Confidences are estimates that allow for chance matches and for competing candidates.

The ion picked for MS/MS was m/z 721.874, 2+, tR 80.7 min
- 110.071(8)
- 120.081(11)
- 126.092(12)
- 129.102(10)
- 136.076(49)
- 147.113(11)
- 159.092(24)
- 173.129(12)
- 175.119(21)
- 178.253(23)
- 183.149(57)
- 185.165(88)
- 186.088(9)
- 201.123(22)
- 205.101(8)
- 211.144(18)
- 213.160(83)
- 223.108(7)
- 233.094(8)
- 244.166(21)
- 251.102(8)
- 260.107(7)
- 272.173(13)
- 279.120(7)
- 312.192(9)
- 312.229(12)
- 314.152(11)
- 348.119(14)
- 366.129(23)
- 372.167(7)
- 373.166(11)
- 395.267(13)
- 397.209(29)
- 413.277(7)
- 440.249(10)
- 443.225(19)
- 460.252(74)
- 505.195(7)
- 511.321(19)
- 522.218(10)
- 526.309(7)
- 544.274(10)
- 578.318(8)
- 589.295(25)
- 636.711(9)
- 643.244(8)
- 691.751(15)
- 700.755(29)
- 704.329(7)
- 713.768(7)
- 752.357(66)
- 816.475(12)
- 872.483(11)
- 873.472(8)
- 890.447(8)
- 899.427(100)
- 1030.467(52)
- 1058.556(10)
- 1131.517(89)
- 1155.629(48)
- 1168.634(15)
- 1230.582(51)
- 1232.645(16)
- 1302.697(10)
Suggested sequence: LVVTMFYEPSTR (99%)
Calculated mass: 1441.7275 Da
Explained intensity: 57%
Bonds covered: 8 of 11
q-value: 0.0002
Measured neutral mass: 1441.733 Da
Order taken from the database: L1-V2, P9-T11
Matched peaks:
- 110.071(8) = unassigned
- 120.081(11) = immonium F
- 126.092(12) = unassigned
- 129.102(10) = unassigned
- 136.076(49) = immonium Y
- 147.113(11) = unassigned
- 159.092(24) = unassigned
- 173.129(12) = int VT-CO
- 175.119(21) = y1
- 178.253(23) = unassigned
- 183.149(57) = unassigned
- 185.165(88) = a2
- 186.088(9) = unassigned
- 201.123(22) = int VT
- 205.101(8) = int TM-CO
- 211.144(18) = unassigned
- 213.160(83) = b2
- 223.108(7) = unassigned
- 233.094(8) = int TM
- 244.166(21) = unassigned
- 251.102(8) = unassigned
- 260.107(7) = unassigned
- 272.173(13) = unassigned
- 279.120(7) = unassigned
- 312.192(9) = unassigned
- 312.229(12) = b3
- 314.152(11) = unassigned
- 348.119(14) = unassigned
- 366.129(23) = unassigned
- 372.167(7) = unassigned
- 373.166(11) = unassigned
- 395.267(13) = b4-H2O
- 397.209(29) = unassigned
- 413.277(7) = b4
- 440.249(10) = unassigned
- 443.225(19) = y4-NH3
- 460.252(74) = y4
- 505.195(7) = unassigned
- 511.321(19) = unassigned
- 522.218(10) = unassigned
- 526.309(7) = b5-H2O
- 544.274(10) = unassigned
- 578.318(8) = unassigned
- 589.295(25) = y5
- 636.711(9) = unassigned
- 643.244(8) = unassigned
- 691.751(15) = unassigned
- 700.755(29) = unassigned
- 704.329(7) = unassigned
- 713.768(7) = unassigned
- 752.357(66) = y6
- 816.475(12) = unassigned
- 872.483(11) = unassigned
- 873.472(8) = unassigned
- 890.447(8) = unassigned
- 899.427(100) = y7
- 1030.467(52) = y8
- 1058.556(10) = unassigned
- 1131.517(89) = y9
- 1155.629(48) = unassigned
- 1168.634(15) = unassigned
- 1230.582(51) = y10
- 1232.645(16) = unassigned
- 1302.697(10) = unassigned

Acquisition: The sample originates from Moorella thermoacetica ATCC 39073. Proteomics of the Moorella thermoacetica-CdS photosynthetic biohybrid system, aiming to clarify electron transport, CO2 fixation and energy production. Recorded for this sample: strain: ATCC 39073. Protease: trypsin. Instrument and fragmentation method: Orbitrap Fusion Lumos, HCD.